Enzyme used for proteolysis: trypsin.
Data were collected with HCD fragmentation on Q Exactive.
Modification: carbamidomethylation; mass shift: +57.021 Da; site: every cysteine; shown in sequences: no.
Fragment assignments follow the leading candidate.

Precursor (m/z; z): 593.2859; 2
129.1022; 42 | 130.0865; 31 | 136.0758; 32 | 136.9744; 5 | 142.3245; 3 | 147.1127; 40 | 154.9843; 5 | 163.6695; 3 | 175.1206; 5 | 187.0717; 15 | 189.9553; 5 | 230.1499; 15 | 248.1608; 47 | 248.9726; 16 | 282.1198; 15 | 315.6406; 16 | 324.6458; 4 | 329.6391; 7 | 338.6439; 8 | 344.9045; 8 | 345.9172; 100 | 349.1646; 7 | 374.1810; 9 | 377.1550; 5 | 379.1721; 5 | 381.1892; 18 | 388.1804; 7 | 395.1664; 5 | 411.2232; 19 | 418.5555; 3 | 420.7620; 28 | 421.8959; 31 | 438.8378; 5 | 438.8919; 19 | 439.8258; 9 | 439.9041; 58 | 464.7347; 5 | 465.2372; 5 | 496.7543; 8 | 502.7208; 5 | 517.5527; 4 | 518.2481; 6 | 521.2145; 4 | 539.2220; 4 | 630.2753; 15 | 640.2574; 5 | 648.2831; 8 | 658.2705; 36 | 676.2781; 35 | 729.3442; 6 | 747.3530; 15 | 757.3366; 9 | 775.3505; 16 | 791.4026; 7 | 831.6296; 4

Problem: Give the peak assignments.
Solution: [(147.1127, "y1+"), (248.1608, "y2+"), (411.2232, "y3+"), (791.4026, "y7+"), (464.7347, "y8++"), (187.0717, "b2+"), (395.1664, "b4+"), (539.2220, "b6+"), (676.2781, "b7+"), (338.6439, "b7++"), (775.3505, "b8+"), (388.1804, "b8++"), (129.1022, "y1-H2O+"), (130.0865, "y1-NH3+"), (230.1499, "y2-H2O+"), (377.1550, "b4-H2O+"), (521.2145, "b6-H2O+"), (658.2705, "b7-H2O+"), (329.6391, "b7-H2O++"), (757.3366, "b8-H2O+"), (379.1721, "b8-H2O++"), (648.2831, "a7+"), (747.3530, "a8+"), (282.1198, "internal HGS"), (381.1892, "internal GSHV"), (136.0758, "Imm-Y"), (465.2372, "y8++ isotope")]

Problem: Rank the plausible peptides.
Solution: EGAHGSHVYTK
How sure: 0.99

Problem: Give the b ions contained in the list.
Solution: b2, b4, b6, b7 and b8.

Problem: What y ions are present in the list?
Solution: y1, y2, y3, y7 and y8.

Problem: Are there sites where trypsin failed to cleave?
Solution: No site was missed.

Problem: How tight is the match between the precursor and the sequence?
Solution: The calculated m/z is 593.2860, so the error is -0.2 ppm.